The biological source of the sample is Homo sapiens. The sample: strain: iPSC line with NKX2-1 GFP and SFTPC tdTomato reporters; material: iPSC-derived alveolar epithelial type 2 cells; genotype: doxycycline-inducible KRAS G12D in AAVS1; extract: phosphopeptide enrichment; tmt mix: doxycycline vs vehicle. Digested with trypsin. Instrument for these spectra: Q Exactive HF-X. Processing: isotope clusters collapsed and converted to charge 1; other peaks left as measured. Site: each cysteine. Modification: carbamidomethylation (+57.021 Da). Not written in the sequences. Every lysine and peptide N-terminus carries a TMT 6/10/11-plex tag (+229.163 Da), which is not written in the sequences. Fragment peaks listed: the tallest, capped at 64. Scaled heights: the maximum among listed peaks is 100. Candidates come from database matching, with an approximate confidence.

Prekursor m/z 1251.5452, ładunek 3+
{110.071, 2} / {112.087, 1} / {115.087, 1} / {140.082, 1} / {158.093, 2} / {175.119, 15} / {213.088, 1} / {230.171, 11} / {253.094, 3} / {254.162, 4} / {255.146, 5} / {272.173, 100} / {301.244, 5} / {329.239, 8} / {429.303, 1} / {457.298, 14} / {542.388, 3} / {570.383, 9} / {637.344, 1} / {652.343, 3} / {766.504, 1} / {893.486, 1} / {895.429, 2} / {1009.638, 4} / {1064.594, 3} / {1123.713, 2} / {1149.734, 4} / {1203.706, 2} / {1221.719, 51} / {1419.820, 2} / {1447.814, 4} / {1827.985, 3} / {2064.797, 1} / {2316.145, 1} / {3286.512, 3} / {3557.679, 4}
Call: VQIPVSRPDPEPVS[Phospho]DNEEDS[Phospho]YDEEIHDPR
Confidence in the match: 60%
Not ruled out: VQIPVSRPDPEPVS[Phospho]DNEEDSY[Phospho]DEEIHDPR 20%; VQIPVSRPDPEPVSDNEEDS[Phospho]Y[Phospho]DEEIHDPR 10%
Too few site-determining ions to place the modification firmly.
Neutral mass: 3751.614 Da
Identified fragments (top candidate):
272.17 y2
1221.72 b9
175.12 y1
457.30 b2
230.17 whole tag
570.38 b3
329.24 b1
301.24 a1
255.15 y2-NH3
1447.81 b11
1009.64 b7
254.16 y2-H2O
542.39 a3
652.34 int(PVSRPD)
253.09 int(HD)
1827.99 b15-H3PO4
110.07 imm H
1419.82 a11
1203.71 b9-H2O
158.09 y1-NH3
895.43 y7
112.09 imm R-NH3
766.50 b5
637.34 y5
429.30 a2
213.09 int(PD)